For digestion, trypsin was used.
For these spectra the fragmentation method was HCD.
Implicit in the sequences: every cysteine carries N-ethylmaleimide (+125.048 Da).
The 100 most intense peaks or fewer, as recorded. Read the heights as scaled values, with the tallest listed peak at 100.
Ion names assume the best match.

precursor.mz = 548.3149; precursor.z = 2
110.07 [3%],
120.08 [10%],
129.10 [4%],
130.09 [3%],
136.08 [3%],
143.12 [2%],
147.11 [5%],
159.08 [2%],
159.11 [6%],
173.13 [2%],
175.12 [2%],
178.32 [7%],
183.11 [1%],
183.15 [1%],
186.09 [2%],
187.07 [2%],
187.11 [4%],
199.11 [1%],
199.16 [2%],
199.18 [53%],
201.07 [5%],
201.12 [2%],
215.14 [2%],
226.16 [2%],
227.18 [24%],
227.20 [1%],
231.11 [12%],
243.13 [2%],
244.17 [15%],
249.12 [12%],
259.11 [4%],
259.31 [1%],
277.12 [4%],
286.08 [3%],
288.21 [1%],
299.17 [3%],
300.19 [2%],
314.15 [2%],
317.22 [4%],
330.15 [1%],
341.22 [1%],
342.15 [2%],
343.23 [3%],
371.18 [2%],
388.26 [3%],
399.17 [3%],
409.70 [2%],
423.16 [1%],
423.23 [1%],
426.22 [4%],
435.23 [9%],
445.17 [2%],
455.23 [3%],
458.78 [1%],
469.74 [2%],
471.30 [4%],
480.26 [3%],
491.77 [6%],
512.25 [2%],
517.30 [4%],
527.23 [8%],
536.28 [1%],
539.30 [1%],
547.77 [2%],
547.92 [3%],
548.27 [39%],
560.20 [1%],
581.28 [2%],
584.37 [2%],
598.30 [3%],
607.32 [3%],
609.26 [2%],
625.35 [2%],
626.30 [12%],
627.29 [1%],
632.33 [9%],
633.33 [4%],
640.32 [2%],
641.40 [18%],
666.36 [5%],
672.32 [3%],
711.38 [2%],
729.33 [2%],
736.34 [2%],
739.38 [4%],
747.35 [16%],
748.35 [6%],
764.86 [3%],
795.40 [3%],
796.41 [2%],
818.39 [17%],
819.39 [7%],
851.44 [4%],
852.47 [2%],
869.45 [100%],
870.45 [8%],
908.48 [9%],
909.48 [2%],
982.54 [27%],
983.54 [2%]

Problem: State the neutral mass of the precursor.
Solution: In daltons, 1094.615, from (m/z − 1.00728) × 2.

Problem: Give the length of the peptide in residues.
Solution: 9 residues long.

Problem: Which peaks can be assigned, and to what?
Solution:
  147.11 y1 +K
  244.17 y2 +P
  343.23 y3 +V
  471.30 y4 +Q
  584.37 y5 +I
  641.40 y6 +G
  869.45 y7 +C
  435.23 y7++
  982.54 y8 +L
  491.77 y8++
  227.18 b2 +IL
  455.23 b3 +C
  512.25 b4 +G
  852.47 b7 +IQV
  129.10 y1-H2O
  130.09 y1-NH3
  226.16 y2-H2O
  607.32 b5-H2O
  199.18 a2
  286.08 internal-CG
  299.17 internal-GIQ
  314.15 internal-LC-CO
  341.22 internal-IQV
  342.15 internal-LC
  399.17 internal-LCG
  527.23 internal-CGIQ
  870.45 y7 isotope
  983.54 y8 isotope

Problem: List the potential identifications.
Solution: ILCGIQVPK - confident, 99%

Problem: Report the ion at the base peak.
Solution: The signal at m/z 869.45 corresponds to y7, namely the last 7 residues (CGIQVPK), charge 1+.